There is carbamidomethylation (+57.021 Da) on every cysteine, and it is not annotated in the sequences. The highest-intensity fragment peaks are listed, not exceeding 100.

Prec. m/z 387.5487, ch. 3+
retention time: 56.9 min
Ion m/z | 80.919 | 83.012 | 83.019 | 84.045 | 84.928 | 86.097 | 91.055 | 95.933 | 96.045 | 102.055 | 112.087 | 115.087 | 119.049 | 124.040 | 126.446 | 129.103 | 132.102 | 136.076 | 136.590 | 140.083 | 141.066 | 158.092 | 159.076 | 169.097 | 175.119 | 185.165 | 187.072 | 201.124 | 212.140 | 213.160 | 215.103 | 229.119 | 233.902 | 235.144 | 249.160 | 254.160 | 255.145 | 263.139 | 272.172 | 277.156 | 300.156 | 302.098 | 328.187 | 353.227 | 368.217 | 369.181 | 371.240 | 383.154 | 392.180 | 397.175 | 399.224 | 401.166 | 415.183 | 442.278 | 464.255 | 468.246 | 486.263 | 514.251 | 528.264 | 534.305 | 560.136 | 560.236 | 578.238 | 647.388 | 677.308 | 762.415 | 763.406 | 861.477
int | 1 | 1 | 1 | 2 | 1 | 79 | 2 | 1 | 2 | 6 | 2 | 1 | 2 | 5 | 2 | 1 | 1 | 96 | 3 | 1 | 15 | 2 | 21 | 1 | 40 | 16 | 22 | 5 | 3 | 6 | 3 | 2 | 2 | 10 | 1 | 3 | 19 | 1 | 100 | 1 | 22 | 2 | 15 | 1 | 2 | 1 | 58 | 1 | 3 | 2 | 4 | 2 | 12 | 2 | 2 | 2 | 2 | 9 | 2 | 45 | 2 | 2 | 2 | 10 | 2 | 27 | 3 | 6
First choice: GEIVDLYVPR (prob. 99%)
Modifications: none | Monoisotopic mass: 1159.6237 Da | Intensity explained: 88% | Bonds covered: 8 of 9 | From protein: 40S ribosomal protein S21 (SMACR_04909, A0A8S8ZQD3) | Protein's organism: Sordaria macrospora
Fragment matches: y1 (175.119); y2 (272.172); y2^2 (136.590); y3 (371.240); y4 (534.305); y5 (647.388); y6 (762.415); y7 (861.477); b2 (187.072); b3 (300.156); b4 (399.224); b5 (514.251); y1-NH3 (158.092); y2-H2O (254.160); y2-NH3 (255.145); y3-H2O (353.227); a2 (159.076); int. IV-CO (185.165); int. DL-CO (201.124); int. IV (213.160); int. VD (215.103); int. DL (229.119); int. YV-CO (235.144); int. LY-CO (249.160); int. YV (263.139); int. LY (277.156); int. IVD (328.187); int. DLY (392.180); immonium E-H2O (84.045); immonium L/I (86.097); immonium E (102.055); immonium R-NH3 (112.087); immonium Y (136.076)

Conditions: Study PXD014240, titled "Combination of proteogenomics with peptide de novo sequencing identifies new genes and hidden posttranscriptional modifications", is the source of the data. The sample material stems from Sordaria macrospora. Experimental condition: strain: R19027 (wild type); genotype: wild type; genome: PRJNA391581; material: mycelium; time: 7 days; medium: BMM liquid medium; method: trypsin digestion, pH 8. Enzymatic digestion was performed using trypsin.